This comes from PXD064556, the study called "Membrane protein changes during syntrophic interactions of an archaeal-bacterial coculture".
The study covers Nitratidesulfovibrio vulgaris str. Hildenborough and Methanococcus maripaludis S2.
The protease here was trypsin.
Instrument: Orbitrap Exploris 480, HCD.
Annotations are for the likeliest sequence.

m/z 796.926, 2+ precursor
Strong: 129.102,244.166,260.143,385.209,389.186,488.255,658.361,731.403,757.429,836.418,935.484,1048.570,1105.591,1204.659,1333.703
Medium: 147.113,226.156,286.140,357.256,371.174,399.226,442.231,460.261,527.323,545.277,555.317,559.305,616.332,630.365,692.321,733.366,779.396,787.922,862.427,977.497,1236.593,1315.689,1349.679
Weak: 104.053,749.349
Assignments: [(104.053, "imm. M"), (129.102, "y1-H2O"), (147.113, "y1"), (226.156, "y2-H2O"), (244.166, "y2"), (260.143, "b2"), (286.140, "internal EVG"), (371.174, "b3-H2O"), (389.186, "b3"), (399.226, "internal EVGI"), (460.261, "a4"), (488.255, "b4"), (545.277, "b5"), (559.305, "y5"), (616.332, "y6"), (630.365, "a6"), (658.361, "b6"), (731.403, "y14²⁺"), (757.429, "b7"), (779.396, "y7"), (787.922, "precursor-H2O²⁺"), (836.418, "y8"), (935.484, "y9"), (1048.570, "y10"), (1105.591, "y11"), (1204.659, "y12"), (1236.593, "b12"), (1315.689, "y13-H2O"), (1333.703, "y13"), (1349.679, "b13")]
Possible identities:
1) MKEVGIVGYGSDLPK, high
Elemental formula: C71H117N17O22S
Monoisotopic mass: 1591.8280 Da
Matched intensity: 90%
Bonds covered: 13 of 14
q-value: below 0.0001
Protein: Hydroxymethylglutaryl-CoA synthase (MMP1211, Q6LXY3)
Residues: 1-15
Protein's organism: Methanococcus maripaludis